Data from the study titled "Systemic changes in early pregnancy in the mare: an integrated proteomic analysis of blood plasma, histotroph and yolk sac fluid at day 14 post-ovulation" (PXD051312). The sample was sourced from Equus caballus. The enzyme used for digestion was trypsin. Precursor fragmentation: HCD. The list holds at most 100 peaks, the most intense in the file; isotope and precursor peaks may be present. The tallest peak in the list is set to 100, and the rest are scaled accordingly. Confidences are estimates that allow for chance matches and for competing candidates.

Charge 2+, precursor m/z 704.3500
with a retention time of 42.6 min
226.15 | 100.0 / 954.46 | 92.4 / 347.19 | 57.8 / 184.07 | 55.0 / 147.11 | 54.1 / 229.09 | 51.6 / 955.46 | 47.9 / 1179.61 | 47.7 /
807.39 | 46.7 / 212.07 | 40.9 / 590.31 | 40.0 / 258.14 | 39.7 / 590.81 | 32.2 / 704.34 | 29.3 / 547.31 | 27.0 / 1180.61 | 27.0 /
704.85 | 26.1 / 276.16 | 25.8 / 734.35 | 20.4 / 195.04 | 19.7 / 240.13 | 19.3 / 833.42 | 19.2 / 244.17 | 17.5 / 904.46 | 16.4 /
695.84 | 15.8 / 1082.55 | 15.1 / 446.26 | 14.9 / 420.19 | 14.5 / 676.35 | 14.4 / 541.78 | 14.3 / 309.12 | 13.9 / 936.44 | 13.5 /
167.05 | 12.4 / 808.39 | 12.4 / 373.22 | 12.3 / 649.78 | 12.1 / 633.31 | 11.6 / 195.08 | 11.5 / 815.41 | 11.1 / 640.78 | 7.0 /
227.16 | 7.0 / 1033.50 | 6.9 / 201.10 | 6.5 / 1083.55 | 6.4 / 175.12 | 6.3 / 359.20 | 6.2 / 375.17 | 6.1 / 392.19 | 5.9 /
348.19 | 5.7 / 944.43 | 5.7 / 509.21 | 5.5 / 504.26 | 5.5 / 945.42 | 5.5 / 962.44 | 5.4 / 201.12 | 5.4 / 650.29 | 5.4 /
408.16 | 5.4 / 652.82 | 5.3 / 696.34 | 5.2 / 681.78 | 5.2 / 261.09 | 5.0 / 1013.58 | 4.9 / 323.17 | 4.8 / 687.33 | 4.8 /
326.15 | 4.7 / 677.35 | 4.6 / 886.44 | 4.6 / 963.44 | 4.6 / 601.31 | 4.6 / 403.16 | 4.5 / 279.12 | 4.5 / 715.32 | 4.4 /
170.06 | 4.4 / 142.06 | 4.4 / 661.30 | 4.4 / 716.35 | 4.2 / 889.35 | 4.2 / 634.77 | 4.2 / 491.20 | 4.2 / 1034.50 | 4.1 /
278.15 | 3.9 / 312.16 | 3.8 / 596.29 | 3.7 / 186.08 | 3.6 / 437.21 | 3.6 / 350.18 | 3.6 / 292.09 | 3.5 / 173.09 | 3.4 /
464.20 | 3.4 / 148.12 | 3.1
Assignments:
- y1 +K, 147.11
- y2 +E, 276.16
- y3 +A, 347.19
- y4 +V, 446.26
- y5 +T, 547.31
- y6 +E, 676.35
- y7 +M, 807.39
- y8 +F, 954.46
- y9 +K, 1082.55
- y9++, 541.78
- y10 +P, 1179.61
- b2 +NN, 229.09
- b3 +P, 326.15
- b5 +KF, 601.31
- b8 +MET, 962.44
- y2-H2O, 258.14
- y8-H2O, 936.44
- b2-NH3, 212.07
- b3-NH3, 309.12
- b4-NH3, 437.21
- b6-NH3, 715.32
- b8-H2O, 944.43
- a2, 201.10
- parent-NH3++, 695.84
- internal TV, 201.12
- internal PK, 226.15
- internal ME, 261.09
- internal FM, 279.12
- internal PKF, 373.22
- internal FME, 408.16
- internal FMET, 509.21
- internal PKFME, 633.31
- internal PKFMET, 734.35
- y1 isotope, 148.12
- internal PK isotope, 227.16
- y3 isotope, 348.19
- y6 isotope, 677.35
- parent-NH3++ isotope, 696.34
- y8 isotope, 955.46
- b8 isotope, 963.44
- y9 isotope, 1083.55
- y10 isotope, 1180.61
Rank 1: NNPKFMETVAEK (confidence 99%)
Elemental formula: C61H98N16O20S; Theoretical neutral mass: 1406.6864 Da; Precursor mass error: -0.7 ppm; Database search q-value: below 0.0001; Source protein: Clusterin (CLU, Q29482); Protein positions: 426-437; Organism: Equus caballus; Measured neutral mass: 1406.685 Da; Order taken from the database: none